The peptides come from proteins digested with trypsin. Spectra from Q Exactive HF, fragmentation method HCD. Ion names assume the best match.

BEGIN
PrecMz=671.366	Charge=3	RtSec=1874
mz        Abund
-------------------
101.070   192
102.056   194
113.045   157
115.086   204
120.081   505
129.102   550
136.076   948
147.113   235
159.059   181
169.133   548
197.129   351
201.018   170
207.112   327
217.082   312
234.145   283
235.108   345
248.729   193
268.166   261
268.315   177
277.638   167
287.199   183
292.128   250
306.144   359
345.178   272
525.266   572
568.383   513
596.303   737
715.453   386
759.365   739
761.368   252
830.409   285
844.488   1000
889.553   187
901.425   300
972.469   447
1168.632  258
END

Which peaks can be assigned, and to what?
* 844.488 = b7
* 136.076 = immonium Y
* 759.365 = y6
* 596.303 = y5
* 525.266 = y4
* 129.102 = y1-H2O
* 169.133 = int. PV-CO
* 568.383 = b5
* 120.081 = immonium F
* 972.469 = y9
* 715.453 = b6
* 306.144 = int. AAY
* 197.129 = int. PV
* 235.108 = int. AY
* 207.112 = int. AY-CO
* 901.425 = y8
* 830.409 = y7
* 234.145 = y2
* 345.178 = y3-NH3
* 268.166 = int. PVA
* 292.128 = int. YQ
* 147.113 = y1
* 102.056 = immonium E
* 101.070 = immonium Q

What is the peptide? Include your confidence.
KVNLLFEPVAAAYAYQSK (secure)